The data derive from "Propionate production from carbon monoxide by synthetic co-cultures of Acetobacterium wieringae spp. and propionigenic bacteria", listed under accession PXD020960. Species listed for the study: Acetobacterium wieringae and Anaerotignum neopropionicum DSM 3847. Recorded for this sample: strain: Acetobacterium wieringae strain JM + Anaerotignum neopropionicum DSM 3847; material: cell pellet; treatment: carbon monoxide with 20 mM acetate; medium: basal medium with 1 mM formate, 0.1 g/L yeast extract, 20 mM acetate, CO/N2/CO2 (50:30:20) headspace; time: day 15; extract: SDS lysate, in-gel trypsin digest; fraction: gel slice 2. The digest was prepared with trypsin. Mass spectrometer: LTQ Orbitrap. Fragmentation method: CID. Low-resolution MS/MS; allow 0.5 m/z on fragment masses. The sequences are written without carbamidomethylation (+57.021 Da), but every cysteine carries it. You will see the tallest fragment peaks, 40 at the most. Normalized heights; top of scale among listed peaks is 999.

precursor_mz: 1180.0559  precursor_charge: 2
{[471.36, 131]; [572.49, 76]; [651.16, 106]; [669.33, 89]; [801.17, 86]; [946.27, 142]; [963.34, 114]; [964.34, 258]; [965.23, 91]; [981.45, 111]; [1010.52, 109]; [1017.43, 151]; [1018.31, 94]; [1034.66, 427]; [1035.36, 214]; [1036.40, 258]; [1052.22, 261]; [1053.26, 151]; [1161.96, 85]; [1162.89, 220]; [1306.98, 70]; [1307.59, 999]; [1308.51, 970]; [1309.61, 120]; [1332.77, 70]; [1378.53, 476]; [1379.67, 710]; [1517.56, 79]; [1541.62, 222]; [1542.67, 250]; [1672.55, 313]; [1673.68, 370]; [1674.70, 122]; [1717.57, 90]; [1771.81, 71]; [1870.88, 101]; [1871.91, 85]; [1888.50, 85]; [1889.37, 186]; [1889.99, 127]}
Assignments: 471.36 = y5 | 572.49 = y6 | 1010.52 = y10 | 1307.59 = y13 | 1378.53 = y14 | 1541.62 = y15 | 1672.55 = y16 | 1771.81 = y17 | 981.45 = b8 | 1052.22 = b9 | 1888.50 = b17 | 669.33 = b6-H2O | 801.17 = b7-NH3 | 963.34 = b8-H2O | 964.34 = b8-NH3 | 1035.36 = b9-NH3 | 1870.88 = b17-H2O | 965.23 = b8-NH3 isotope | 1053.26 = b9 isotope | 1308.51 = y13 isotope | 1542.67 = y15 isotope | 1673.68 = y16 isotope | 1871.91 = b17-H2O isotope
Peptide call: ENNETVMYAPAEGFYATPGLGK
Est. probability: 90%
Mods: none
Calculated monoisotopic mass: 2358.0838 Da
Intensity explained: 65%
Bond coverage: 8 of 21
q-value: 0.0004
Species: Anaerotignum neopropionicum
Neutral mass: 2358.097 Da
Residues the ladder does not order: E1-T5, P10-E12, G13-A16, P18-K22